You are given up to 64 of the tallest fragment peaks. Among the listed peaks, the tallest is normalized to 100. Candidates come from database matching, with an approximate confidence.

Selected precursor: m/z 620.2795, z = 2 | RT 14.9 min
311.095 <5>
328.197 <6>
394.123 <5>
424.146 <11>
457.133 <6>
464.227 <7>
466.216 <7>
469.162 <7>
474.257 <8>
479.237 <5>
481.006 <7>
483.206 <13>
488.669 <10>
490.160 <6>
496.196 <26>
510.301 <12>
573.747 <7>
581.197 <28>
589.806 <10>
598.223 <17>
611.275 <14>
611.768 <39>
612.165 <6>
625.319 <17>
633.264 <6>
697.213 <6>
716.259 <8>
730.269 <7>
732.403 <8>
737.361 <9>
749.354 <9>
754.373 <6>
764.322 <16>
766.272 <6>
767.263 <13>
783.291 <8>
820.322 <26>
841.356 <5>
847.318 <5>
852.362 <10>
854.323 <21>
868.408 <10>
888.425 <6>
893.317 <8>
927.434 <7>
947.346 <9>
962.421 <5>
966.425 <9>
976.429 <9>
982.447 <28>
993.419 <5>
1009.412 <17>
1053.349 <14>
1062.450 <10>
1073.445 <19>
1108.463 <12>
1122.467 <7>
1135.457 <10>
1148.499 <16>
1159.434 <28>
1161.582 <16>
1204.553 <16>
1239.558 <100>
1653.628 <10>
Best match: QENNEDAAHVL (very high)
Calculated monoisotopic mass: 1238.5527 Da
Matched intensity: 43%
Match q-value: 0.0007
Source protein: Dual serine/threonine and tyrosine protein kinase (DSTYK, Q6XUX3)
Taxon: Homo sapiens
Measured neutral mass: 1238.544 Da
Stretches of unproven order: Q1-E2, A7-H9
Assignments: 469.162 = b4-17, 483.206 = y9-17^2, 496.196 = b9-18^2, 510.301 = y5, 598.223 = b5-17, 611.275 = prec-18^2, 611.768 = prec-17^2, 625.319 = y6, 730.269 = b6, 754.373 = y7, 783.291 = b7-18, 854.323 = b8-18, 868.408 = y8, 982.447 = y9, 1009.412 = b9, 1108.463 = b10, 1239.558 = prec

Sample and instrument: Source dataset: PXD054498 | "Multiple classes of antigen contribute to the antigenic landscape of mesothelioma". The sample under study is from Homo sapiens. Conditions of this sample: material: pleural effusion cells; clinical group: epithelioid malignant pleural mesothelioma; extract: HLA class I peptides (W6/32 immunoprecipitation). The peptides were not produced by a protease digestion step. Acquisition instrument: Bruker Daltonics timsTOF series.